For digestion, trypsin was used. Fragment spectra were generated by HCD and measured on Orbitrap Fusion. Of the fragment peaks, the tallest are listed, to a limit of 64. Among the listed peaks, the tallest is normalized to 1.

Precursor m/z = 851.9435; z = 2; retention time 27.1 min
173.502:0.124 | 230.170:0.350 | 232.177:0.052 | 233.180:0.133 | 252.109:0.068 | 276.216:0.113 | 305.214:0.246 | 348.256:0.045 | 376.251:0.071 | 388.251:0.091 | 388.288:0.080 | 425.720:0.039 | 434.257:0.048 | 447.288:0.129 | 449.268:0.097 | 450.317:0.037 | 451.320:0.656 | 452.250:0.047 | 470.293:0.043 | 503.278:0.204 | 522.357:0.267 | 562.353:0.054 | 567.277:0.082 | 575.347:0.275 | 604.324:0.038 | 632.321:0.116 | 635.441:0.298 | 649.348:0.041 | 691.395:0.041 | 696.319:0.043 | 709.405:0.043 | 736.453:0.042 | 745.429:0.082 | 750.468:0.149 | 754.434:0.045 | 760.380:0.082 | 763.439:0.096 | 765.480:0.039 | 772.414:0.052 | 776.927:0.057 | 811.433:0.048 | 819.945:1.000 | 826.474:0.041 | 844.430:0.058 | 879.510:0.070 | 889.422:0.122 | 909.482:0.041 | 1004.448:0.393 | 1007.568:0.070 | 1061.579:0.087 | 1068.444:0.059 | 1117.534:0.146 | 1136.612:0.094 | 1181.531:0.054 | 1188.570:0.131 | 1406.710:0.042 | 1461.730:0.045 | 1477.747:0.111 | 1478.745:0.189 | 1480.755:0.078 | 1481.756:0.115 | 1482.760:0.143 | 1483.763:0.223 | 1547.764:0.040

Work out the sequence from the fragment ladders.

Precursor m/z 851.9435, charge 2+, neutral mass 1701.872 Da.

y ions: C-terminus first, starting mass water plus a proton (19.018):
y1 451.320: +432.302 = K(+304.21)
y2 522.357: +71.037 = A
y3 635.441: +113.084 = L/I
y4 750.468: +115.027 = D
y5 879.510: +129.042 = E
y6 1007.568: +128.058 = Q
y7 1136.612: +129.044 = E
Gap from the last y ion to MH+: 566.27 = a gap consistent with D + M(+15.99), after taking off the terminal +304.21

Series: b; read from: N-terminus; start: a proton (1.007):
b1 452.250: +451.243 = M(+15.99) with the terminal +304.21
b2 567.277: +115.027 = D
b3 696.319: +129.042 = E
b ion 1068.444: +372.125 = an open gap
b ion 1181.531: +113.087 = L/I
Mass difference, last b ion to MH+ minus H2O: 503.34 = a gap consistent with A + K(+304.21)

Record: peptide [+304.2071]-M[+15.9949]DEQEDLAK[+304.2071], matched; mass 1701.874 Da, calculated. Telling L from I takes more than these masses.

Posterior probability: 0.99
Peaks accounted for:
m/z 305.214: intact tag
m/z 451.320: y(1)
m/z 452.250: b(1)
m/z 503.278: b(2)-CH4SO
m/z 522.357: y(2)
m/z 567.277: b(2)
m/z 632.321: b(3)-CH4SO
m/z 635.441: y(3)
m/z 696.319: b(3)
m/z 750.468: y(4)
m/z 760.380: b(4)-CH4SO
m/z 819.945: precursor-CH4SO++
m/z 879.510: y(5)
m/z 889.422: b(5)-CH4SO
m/z 1004.448: b(6)-CH4SO
m/z 1007.568: y(6)
m/z 1068.444: b(6)
m/z 1117.534: b(7)-CH4SO
m/z 1136.612: y(7)
m/z 1181.531: b(7)
m/z 1188.570: b(8)-CH4SO